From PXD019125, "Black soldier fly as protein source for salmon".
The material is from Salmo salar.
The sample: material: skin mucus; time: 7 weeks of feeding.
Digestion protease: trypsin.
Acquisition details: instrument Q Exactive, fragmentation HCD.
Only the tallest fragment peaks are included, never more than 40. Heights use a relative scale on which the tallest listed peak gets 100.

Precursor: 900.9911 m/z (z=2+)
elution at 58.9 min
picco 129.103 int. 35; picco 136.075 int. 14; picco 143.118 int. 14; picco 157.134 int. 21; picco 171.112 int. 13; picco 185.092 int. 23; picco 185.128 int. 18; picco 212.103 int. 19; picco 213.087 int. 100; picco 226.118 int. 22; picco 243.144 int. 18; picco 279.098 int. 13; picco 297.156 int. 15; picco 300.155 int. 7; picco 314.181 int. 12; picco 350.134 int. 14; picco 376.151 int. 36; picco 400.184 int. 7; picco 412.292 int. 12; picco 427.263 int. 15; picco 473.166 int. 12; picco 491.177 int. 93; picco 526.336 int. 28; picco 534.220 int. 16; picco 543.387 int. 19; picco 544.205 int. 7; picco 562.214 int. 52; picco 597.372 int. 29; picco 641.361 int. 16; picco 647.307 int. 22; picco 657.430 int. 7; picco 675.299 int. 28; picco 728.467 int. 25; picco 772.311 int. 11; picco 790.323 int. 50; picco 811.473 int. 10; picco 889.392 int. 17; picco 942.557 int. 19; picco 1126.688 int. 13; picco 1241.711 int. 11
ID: LAPDYDALDVANKIGII
Probability correct: 90%
Runners-up: -
Calculated mass: 1799.9669 Da; Precursor error: +0.4 ppm; Intensity explained: 22%; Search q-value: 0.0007; Neutral mass: 1799.968 Da; Order not fixed by the main ion series: L1-A2, P3-Y5, A7-L8, D9-V10, K13-I17
Matched peaks:
picco 129.103 int. 35 "n/a"; picco 136.075 int. 14 "imm(Y)"; picco 143.118 int. 14 "n/a"; picco 157.134 int. 21 "a2"; picco 171.112 int. 13 "n/a"; picco 185.092 int. 23 "n/a"; picco 185.128 int. 18 "b2"; picco 212.103 int. 19 "n/a"; picco 213.087 int. 100 "n/a"; picco 226.118 int. 22 "n/a"; picco 243.144 int. 18 "n/a"; picco 279.098 int. 13 "n/a"; picco 297.156 int. 15 "n/a"; picco 300.155 int. 7 "n/a"; picco 314.181 int. 12 "n/a"; picco 350.134 int. 14 "n/a"; picco 376.151 int. 36 "n/a"; picco 400.184 int. 7 "n/a"; picco 412.292 int. 12 "n/a"; picco 427.263 int. 15 "n/a"; picco 473.166 int. 12 "n/a"; picco 491.177 int. 93 "n/a"; picco 526.336 int. 28 "n/a"; picco 534.220 int. 16 "n/a"; picco 543.387 int. 19 "y5"; picco 544.205 int. 7 "n/a"; picco 562.214 int. 52 "n/a"; picco 597.372 int. 29 "n/a"; picco 641.361 int. 16 "n/a"; picco 647.307 int. 22 "a6"; picco 657.430 int. 7 "y6"; picco 675.299 int. 28 "b6"; picco 728.467 int. 25 "y7"; picco 772.311 int. 11 "n/a"; picco 790.323 int. 50 "n/a"; picco 811.473 int. 10 "n/a"; picco 889.392 int. 17 "n/a"; picco 942.557 int. 19 "y9"; picco 1126.688 int. 13 "y11"; picco 1241.711 int. 11 "y12"